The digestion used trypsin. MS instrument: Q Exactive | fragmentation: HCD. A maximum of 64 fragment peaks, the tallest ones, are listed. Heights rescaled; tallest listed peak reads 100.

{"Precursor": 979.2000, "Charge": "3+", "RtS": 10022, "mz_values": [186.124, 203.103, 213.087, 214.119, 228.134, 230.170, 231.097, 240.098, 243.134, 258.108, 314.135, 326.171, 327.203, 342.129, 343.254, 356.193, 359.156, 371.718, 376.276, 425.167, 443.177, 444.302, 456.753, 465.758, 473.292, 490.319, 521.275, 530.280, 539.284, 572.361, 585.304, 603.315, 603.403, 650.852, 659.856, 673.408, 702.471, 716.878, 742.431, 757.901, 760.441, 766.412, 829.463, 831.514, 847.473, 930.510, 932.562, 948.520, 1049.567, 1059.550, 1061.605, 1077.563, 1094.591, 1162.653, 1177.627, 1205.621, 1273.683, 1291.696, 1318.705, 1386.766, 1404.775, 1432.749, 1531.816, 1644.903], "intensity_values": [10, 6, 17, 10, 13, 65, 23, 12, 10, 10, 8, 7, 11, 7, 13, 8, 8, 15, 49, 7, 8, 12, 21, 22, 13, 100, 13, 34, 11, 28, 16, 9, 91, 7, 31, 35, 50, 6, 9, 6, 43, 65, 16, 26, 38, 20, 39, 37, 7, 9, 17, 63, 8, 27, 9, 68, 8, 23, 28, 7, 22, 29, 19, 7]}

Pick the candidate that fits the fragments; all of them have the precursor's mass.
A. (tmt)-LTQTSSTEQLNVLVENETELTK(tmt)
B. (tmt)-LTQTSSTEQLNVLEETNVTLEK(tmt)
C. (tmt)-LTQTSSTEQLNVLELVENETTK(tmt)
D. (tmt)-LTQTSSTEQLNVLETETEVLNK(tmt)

D; (tmt)-LTQTSSTEQLNVLETETEVLNK(tmt). Matched b and y ions by option: 16 for A, 18 for B, 18 for C and 23 for D.

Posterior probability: 0.99
Identified fragments: 376.276: y1, 490.319: y2, 603.403: y3, 702.471: y4, 831.514: y5, 932.562: y6, 1061.605: y7, 1162.653: y8, 1291.696: y9, 1404.775: y10, 343.254: b1, 444.302: b2, 572.361: b3, 673.408: b4, 760.441: b5, 847.473: b6, 948.520: b7, 1077.563: b8, 1205.621: b9, 1318.705: b10, 1432.749: b11, 1531.816: b12, 1644.903: b13, 473.292: y2-NH3, 1273.683: y9-H2O, 1386.766: y10-H2O, 742.431: b5-H2O, 829.463: b6-H2O, 930.510: b7-H2O, 1059.550: b8-H2O, 1049.567: a8, 1177.627: a9, 186.124: int. NV-CO, 203.103: int. TE-CO, 213.087: int. TE-H2O, 214.119: int. NV, 228.134: int. LN, 231.097: int. TE, 240.098: int. EQ-H2O, 243.134: int. LE, 258.108: int. EQ, 327.203: int. LNV, 356.193: int. QLN, 359.156: int. TEQ, 230.170: whole tag